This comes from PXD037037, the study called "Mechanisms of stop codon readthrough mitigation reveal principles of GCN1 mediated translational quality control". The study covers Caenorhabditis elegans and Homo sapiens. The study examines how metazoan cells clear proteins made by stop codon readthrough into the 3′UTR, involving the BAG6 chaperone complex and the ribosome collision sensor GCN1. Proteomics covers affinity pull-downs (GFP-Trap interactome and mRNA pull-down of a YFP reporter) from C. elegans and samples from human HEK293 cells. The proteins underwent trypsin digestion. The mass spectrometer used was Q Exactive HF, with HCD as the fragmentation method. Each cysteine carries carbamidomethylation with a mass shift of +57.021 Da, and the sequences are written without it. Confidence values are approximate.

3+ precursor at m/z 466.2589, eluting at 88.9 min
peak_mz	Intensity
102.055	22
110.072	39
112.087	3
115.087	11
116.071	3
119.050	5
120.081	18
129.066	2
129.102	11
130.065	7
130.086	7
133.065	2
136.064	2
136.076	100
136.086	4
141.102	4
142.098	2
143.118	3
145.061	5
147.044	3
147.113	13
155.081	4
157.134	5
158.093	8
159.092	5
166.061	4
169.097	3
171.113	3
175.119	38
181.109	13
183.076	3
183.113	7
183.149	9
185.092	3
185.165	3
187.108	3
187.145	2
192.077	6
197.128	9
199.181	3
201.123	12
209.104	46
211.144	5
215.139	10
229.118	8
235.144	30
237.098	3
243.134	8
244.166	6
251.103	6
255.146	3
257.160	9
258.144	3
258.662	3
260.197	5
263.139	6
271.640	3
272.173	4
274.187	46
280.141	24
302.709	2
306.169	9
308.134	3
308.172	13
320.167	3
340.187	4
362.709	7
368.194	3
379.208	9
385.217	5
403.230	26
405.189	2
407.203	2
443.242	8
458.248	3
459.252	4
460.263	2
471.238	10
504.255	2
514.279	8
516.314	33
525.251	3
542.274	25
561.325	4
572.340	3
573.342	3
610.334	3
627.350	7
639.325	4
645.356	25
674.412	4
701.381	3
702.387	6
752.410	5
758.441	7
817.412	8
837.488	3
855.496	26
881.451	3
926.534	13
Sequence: YVAHAPLELEVR (99%)
Modified residues: none | Mass error: +2.7 ppm | Bond coverage: 9 of 11 | Organism: Caenorhabditis elegans | Neutral mass: 1395.755 Da | Residues the ladder does not order: Y1-V2, A3-H4
Assignments: y1 at 175.119 | y2 at 274.187 | y3 at 403.230 | y4 at 516.314 | y4^2 at 258.662 | y5 at 645.356 | y6 at 758.441 | y7 at 855.496 | y8 at 926.534 | b2 at 263.139 | b4 at 471.238 | b5 at 542.274 | b5^2 at 271.640 | b6 at 639.325 | b6^2 at 320.167 | b7 at 752.410 | b8 at 881.451 | y1-NH3 at 158.093 | y2-NH3 at 257.160 | y3-H2O at 385.217 | y5-H2O at 627.350 | y7-H2O at 837.488 | a2 at 235.144 | a4 at 443.242 | a5 at 514.279 | AP-CO internal at 141.102 | VA-CO internal at 143.118 | AP internal at 169.097 | VA internal at 171.113 | AH-CO internal at 181.109 | PL-CO internal at 183.149 | EV-CO internal at 201.123 | AH internal at 209.104 | PL internal at 211.144 | LE-CO internal at 215.139 | EV internal at 229.118 | LE internal at 243.134 | AHA internal at 280.141 | VAH internal at 308.172 | PLE internal at 340.187 | VAHA internal at 379.208 | imm E at 102.055 | imm H at 110.072 | imm R-NH3 at 112.087 | imm Y at 136.076